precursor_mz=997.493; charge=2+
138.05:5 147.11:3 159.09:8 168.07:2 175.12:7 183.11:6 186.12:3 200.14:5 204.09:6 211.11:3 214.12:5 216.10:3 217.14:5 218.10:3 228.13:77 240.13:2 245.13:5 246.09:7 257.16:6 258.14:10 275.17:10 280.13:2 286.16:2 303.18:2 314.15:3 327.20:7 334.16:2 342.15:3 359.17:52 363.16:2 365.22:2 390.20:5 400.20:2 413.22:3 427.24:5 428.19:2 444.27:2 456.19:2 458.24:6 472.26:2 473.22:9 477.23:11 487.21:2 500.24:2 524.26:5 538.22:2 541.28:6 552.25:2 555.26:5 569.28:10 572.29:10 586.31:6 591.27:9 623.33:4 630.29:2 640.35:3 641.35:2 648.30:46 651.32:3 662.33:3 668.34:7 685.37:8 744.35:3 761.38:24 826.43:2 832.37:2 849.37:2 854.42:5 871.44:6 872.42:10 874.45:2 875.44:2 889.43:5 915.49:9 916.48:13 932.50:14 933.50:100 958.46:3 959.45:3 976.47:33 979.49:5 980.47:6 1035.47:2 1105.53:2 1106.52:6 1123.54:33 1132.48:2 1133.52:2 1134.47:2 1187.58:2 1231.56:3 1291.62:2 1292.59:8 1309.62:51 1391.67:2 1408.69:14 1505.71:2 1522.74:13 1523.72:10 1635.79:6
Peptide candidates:
* INMLNVWFSQIGNSDQK [secure]
Share of listed intensity explained: 65%
Cleavages seen: 15 of 16
Fragment annotation:
y1 +K 147.11
y2 +Q 275.17
y3 +D 390.20
y4 +S 477.23
y5 +N 591.27
y6 +G 648.30
y7 +I 761.38
y8 +Q 889.43
y9 +S 976.47
y10 +F 1123.54
y11 +W 1309.62
y12 +V 1408.69
y13 +N 1522.74
b2 +IN 228.13
b3 +M 359.17
b4 +L 472.26
b5 +N 586.31
b6 +V 685.37
y2-H2O 257.16
y2-NH3 258.14
y6-H2O 630.29
y7-NH3 744.35
y8-NH3 872.42
y9-H2O 958.46
y9-NH3 959.45
y10-NH3 1106.52
y11-H2O 1291.62
y11-NH3 1292.59
y12-NH3 1391.67
y13-NH3 1505.71
b2-NH3 211.11
b3-NH3 342.15
b5-NH3 569.28
b6-NH3 668.34
b7-NH3 854.42
a2 200.14
a4 444.27
internal-NV-CO 186.12
internal-NV 214.12
internal-SQ 216.10
internal-ML-CO 217.14
internal-NM-CO 218.10
internal-ML 245.13
internal-NM 246.09
internal-VW 286.16
internal-LNV 327.20
internal-WF 334.16
internal-FSQ 363.16
internal-NVW 400.20
internal-MLNV 458.24
internal-NMLN 473.22
immonium W 159.09

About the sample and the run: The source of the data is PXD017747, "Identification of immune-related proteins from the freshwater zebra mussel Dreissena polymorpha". The sample derives from Dreissena polymorpha. Digested with trypsin. Tandem mass spectra were obtained on Q Exactive HF.